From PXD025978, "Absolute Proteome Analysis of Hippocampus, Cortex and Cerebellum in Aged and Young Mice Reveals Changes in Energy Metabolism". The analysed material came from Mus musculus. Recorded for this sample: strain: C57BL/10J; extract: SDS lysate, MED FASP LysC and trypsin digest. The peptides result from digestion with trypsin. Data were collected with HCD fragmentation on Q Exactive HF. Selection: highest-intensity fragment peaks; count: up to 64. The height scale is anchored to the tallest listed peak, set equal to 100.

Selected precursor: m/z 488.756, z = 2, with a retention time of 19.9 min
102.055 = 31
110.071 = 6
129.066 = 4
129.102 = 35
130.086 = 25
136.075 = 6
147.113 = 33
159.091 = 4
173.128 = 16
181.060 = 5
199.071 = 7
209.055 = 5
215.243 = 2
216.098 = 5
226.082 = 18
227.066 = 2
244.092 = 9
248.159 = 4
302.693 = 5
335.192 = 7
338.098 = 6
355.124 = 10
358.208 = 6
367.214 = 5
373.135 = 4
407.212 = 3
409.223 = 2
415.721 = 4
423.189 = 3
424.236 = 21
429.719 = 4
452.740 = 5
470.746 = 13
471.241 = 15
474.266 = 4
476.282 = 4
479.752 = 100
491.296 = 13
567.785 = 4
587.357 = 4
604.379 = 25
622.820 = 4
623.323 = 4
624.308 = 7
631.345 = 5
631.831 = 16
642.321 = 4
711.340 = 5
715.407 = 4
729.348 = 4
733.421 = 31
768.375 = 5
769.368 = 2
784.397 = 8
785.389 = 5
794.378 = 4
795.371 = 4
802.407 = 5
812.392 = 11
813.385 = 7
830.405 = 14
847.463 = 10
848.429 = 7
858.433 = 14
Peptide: ENELRSTK (confidence 0.99)
Modifications: none
Elemental formula: C39H69N13O16
Calculated monoisotopic mass: 975.4985 Da
Intensity explained: 70%
Backbone bonds with an ion: 7 of 7
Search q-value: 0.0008
Protein match: Neurofilament light polypeptide (Nefl, P08551)
Protein positions: 356-363
Taxon: Mus musculus
Peptide ends: one end was not made by the enzyme
Fragment matches: 479.752 -> p-H2O^2, 129.102 -> y1-H2O, 147.113 -> y1, 733.421 -> y6, 102.055 -> a1, 130.086 -> y1-NH3, 604.379 -> y5, 424.236 -> y7^2, 226.082 -> b2-H2O, 830.405 -> b7, 491.296 -> y4, 812.392 -> b7-H2O, 847.463 -> y7, 355.124 -> b3-H2O, 244.092 -> b2, 624.308 -> b5-H2O, 335.192 -> y3, 358.208 -> y6-H2O^2, 302.693 -> y5^2, 367.214 -> y6^2, 216.098 -> a2, 802.407 -> a7, 711.340 -> b6-H2O, 373.135 -> b3, 248.159 -> y2, 587.357 -> y5-NH3, 415.721 -> y7-NH3^2, 474.266 -> y4-NH3, 715.407 -> y6-H2O, 729.348 -> b6, 642.321 -> b5, 227.066 -> b2-NH3